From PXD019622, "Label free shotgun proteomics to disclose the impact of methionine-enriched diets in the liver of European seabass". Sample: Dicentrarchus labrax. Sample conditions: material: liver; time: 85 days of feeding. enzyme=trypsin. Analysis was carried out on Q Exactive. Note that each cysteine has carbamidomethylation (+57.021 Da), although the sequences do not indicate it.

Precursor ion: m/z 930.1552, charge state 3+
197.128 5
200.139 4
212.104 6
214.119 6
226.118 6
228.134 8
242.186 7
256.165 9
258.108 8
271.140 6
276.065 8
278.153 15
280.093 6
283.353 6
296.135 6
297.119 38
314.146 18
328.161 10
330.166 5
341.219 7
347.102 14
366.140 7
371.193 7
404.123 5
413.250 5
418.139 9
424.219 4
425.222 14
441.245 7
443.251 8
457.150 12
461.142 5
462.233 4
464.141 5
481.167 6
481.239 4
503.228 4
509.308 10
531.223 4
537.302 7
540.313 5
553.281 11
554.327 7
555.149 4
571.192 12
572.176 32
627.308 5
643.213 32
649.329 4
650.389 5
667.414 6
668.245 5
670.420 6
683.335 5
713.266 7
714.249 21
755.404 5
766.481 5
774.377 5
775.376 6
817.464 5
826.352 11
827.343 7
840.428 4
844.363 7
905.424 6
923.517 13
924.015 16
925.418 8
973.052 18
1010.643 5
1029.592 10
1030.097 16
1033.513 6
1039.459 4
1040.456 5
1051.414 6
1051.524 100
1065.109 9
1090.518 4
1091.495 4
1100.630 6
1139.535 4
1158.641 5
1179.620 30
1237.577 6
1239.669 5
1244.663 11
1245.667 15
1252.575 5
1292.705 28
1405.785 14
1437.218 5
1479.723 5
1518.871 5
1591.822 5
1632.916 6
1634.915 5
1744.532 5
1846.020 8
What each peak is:
- y2 +MK, 278.153
- y3 +F, 425.222
- y4 +Q, 553.281
- y7 +TSV, 840.428
- y9 +PN, 1051.524
- y10 +K, 1179.620
- y11 +L, 1292.705
- y12 +L, 1405.785
- y13 +L, 1518.871
- y14 +N, 1632.916
- y17 +GGV, 1846.020
- y17++, 923.517
- y18++ +V, 973.052
- y19++ +L, 1029.592
- y20++ +A, 1065.109
- y21++ +A, 1100.630
- b3 +QGQ, 314.146
- b8, 844.363
- y9-H2O, 1033.513
- b3-H2O, 296.135
- b3-NH3, 297.119
- b4-NH3, 457.150
- b5-H2O, 571.192
- b5-NH3, 572.176
- b6-NH3, 643.213
- b7-H2O, 713.266
- b7-NH3, 714.249
- b8-H2O, 826.352
- b8-NH3, 827.343
- b9-H2O, 925.418
- b11-H2O, 1039.459
- b11-NH3, 1040.456
- b13-H2O, 1252.575
- b15-NH3, 1479.723
- b16-H2O, 1591.822
- int. NL-CO, 200.139
- int. PN, 212.104
- int. VN, 214.119
- int. NL, 228.134
- int. LK, 242.186
- int. AAL, 256.165
- int. DAA, 258.108
- int. GVN, 271.140
- int. CD, 276.065
- int. GGVN, 328.161
- int. NLL, 341.219
- int. CDA, 347.102
- int. DAAL, 371.193
- int. QCD, 404.123
- int. CDAA, 418.139
- int. KPNT, 441.245
- int. GQCD, 461.142
- int. SVQF, 462.233
- int. PNTSVQ, 627.308
- y17++ M+1, 924.015
- y19++ M+1, 1030.097
First choice: QGQCDAALVGGVNLLLKPNTSVQFMK
Conf.: 0.99
Other possibilities: none found
Modifications: only the fixed ones
Observed mass: 2787.444 Da
Order not shown by the fragments: Q1-Q3, C4-D5, G10-V12, P18-N19, T20-V22, M25-K26